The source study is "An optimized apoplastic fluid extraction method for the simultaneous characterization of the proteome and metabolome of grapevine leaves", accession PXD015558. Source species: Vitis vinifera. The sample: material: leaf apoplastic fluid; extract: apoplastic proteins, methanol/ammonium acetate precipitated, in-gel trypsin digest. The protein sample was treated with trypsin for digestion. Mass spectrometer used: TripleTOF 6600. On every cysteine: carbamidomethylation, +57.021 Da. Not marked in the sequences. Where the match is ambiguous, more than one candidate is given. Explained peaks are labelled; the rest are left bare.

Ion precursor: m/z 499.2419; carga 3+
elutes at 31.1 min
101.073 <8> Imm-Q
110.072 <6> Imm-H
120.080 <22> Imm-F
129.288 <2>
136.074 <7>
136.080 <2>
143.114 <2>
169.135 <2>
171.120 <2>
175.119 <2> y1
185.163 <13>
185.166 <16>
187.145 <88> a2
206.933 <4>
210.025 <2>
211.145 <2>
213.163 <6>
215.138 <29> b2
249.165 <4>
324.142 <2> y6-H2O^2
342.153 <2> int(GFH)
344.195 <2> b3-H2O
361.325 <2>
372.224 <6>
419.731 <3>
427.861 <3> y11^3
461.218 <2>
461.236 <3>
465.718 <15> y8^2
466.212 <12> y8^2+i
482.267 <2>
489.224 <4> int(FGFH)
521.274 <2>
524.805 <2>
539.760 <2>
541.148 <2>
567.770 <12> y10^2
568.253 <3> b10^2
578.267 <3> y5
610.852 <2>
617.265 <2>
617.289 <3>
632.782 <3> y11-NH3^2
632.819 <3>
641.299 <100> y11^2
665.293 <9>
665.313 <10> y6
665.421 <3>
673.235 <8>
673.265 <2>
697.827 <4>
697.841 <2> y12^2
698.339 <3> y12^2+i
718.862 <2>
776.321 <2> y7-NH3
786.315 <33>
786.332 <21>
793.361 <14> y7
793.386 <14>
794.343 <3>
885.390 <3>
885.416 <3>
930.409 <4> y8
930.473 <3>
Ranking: {"TLFGFHQSGCVSR": 0.99}
PTMs: only the fixed ones
Elemental formula: C65H98N20O19S
Error: +0.1 ppm
Explained intensity: 62%
Cleavages seen: 9 of 12